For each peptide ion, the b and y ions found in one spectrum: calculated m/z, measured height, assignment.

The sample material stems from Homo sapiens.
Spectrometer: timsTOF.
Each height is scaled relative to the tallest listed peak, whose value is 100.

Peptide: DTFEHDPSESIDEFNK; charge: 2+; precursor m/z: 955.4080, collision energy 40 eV
408.2242 53 y3
630.2518 73 b5
745.2787 100 b6
852.4098 62 y7
929.3635 34 b8
1165.5371 92 y10

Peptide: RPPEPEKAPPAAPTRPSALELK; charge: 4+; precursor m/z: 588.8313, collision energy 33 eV
254.1611 20 b2
260.1969 34 y2
351.2139 34 b3
389.2395 17 y3
417.7271 30 b7^2+
453.2456 57 b8^2+
480.2565 50 b4
501.7720 39 b9^2+
502.3235 39 y4
556.3271 10 y10^2+
573.3607 32 y5
577.3093 20 b5
591.8457 45 y11^2+
621.3355 35 b12^2+
627.3643 44 y12^2+
660.3926 24 y6
675.8906 100 y13^2+
706.3519 31 b6
724.4170 54 y14^2+
757.4454 17 y7
759.9355 33 y15^2+
834.4468 25 b7
905.4839 38 b8
937.0307 33 y18^2+
1002.5367 14 b9
1047.0605 17 b20^2+
1111.6470 19 y10
1182.6841 26 y11
1253.7212 15 y12
1350.7739 19 y13

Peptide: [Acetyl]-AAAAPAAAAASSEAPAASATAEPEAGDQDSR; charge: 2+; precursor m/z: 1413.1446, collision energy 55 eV
256.1292 78 b3
262.1510 43 y2
327.1663 55 b4
505.2365 61 y4
566.2933 66 b7
620.2634 61 y5
637.3304 32 b8
677.2849 100 y6
708.3675 52 b9
748.3220 40 y7
779.4046 67 b10
866.4366 48 b11
974.4174 30 y9
1082.5112 40 b13
1103.4600 35 y10
1153.5483 70 b14
1174.4971 52 y11
1275.5448 26 y12
1346.5819 23 y13
1392.6754 60 b17
1504.6510 61 y15
1672.7408 23 y17

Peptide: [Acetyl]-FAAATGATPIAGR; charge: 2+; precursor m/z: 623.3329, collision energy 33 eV
232.1404 66 y2
261.1234 46 b2
303.1775 100 y3
332.1605 30 b3
403.1976 48 b4
416.2616 49 y4
504.2453 55 b5
513.3143 75 y5
614.3621 62 y6
632.3038 24 b7
685.3992 63 y7
733.3516 32 b8
742.4206 100 y8
843.4683 90 y9
914.5054 46 y10
985.5425 44 y11
1014.5255 33 b11
1071.5470 38 b12

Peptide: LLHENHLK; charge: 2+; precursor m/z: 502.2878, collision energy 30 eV
227.1754 84 b2
260.1969 80 y2
364.2343 88 b3
397.2558 49 y3
493.2769 100 b4
511.2987 71 y4
607.3198 96 b5
640.3413 92 y5
744.3787 79 b6
777.4002 94 y6
857.4628 39 b7
890.4843 34 y7

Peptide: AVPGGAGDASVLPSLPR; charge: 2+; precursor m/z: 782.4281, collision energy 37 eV
272.1717 44 y2
325.1870 25 b4
382.2085 68 b5
385.2558 21 y3
453.2456 23 b6
472.2878 22 y4
510.2671 21 b7
569.3406 100 y5
625.2940 16 b8
682.4246 37 y6
696.3311 33 b9
781.4930 12 y7
783.3632 41 b10
868.5251 38 y8
882.4316 32 b11
939.5622 21 y9
995.5156 29 b12
1054.5891 18 y10
1111.6106 31 y11
1182.6477 14 y12
1296.6907 51 y14
1393.7434 43 y15

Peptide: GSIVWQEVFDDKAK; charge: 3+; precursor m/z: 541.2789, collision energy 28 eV
362.1872 97 y6^2+
411.7214 42 y7^2+
461.2718 56 y4
540.2720 86 y9^2+
576.2988 59 y5
633.3117 68 y10^2+
671.3511 29 b6
682.8459 100 y11^2+
723.3672 40 y6
739.3879 88 y12^2+
800.3937 48 b7
822.4356 32 y7
951.4782 13 y8
1079.5367 32 y9

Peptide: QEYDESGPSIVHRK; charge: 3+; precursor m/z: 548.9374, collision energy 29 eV
303.2139 12 y2
326.7163 14 y5^2+
418.7587 29 y7^2+
421.1718 18 b3
440.2728 13 y3
447.2694 32 y8^2+
490.7854 26 y9^2+
539.3412 18 y4
555.3067 10 y10^2+
612.8202 100 y11^2+
652.4253 5 y5
694.3519 39 y12^2+
739.4573 16 y6
758.8732 18 y13^2+
809.2948 12 b7
836.5101 16 y7
893.5316 11 y8
980.5636 9 y9
1106.4636 10 b10

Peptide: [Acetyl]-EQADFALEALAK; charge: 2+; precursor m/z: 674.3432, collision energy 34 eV
300.1190 60 b2
331.2340 35 y3
371.1561 69 b3
402.2711 13 y4
486.1831 13 b4
531.3137 44 y5
633.2515 46 b5
644.3978 51 y6
704.2886 70 b6
715.4349 56 y7
817.3727 23 b7
862.5033 100 y8
946.4153 14 b8
977.5302 37 y9
1017.4524 28 b9
1048.5674 51 y10
1176.6260 18 y11

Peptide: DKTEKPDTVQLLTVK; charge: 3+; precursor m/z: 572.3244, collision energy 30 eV
246.1812 83 y2
347.2289 29 y3
474.2195 56 b4
557.3293 60 y10^2+
573.3970 97 y5
621.3768 100 y11^2+
701.4556 31 y6
736.4219 84 y13^2+
800.5240 21 y7
814.3941 44 b7
1016.5986 50 y9
1113.6514 45 y10
1142.5688 38 b10

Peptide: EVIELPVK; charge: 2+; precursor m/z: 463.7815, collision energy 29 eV
229.1183 24 b2
343.2340 82 y3
456.3181 63 y4
471.2449 25 b4
584.3290 19 b5
585.3607 64 y5
698.4447 100 y6
797.5131 19 y7

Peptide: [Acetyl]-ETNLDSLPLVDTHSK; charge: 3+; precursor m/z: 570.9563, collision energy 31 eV
234.1448 42 y2
273.1081 35 b2
371.2037 41 y3
387.1510 26 b3
448.7455 100 y8^2+
472.2514 34 y4
500.2351 16 b4
505.2875 50 y9^2+
587.2784 62 y5
606.3170 28 y11^2+
615.2620 20 b5
662.8590 23 y12^2+
686.3468 86 y6
702.2941 22 b6
719.8804 37 y13^2+
770.4043 14 y14^2+
782.8781 45 b14^2+
799.4308 48 y7
896.4836 97 y8
912.4309 22 b8
1096.5997 11 y10
1211.6266 24 y11

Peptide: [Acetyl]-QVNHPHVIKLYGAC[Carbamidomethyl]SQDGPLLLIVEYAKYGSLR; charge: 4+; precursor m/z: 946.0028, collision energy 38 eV
548.3065 100 b9^2+
604.8486 67 b10^2+
714.8910 49 b12^2+
1095.6058 29 b9
1129.0627 29 b20^2+
1177.1146 68 y21^2+
1205.6254 56 y22^2+
1208.6898 57 b10
1287.1571 53 y23^2+
1371.7532 28 b11
1428.7747 24 b12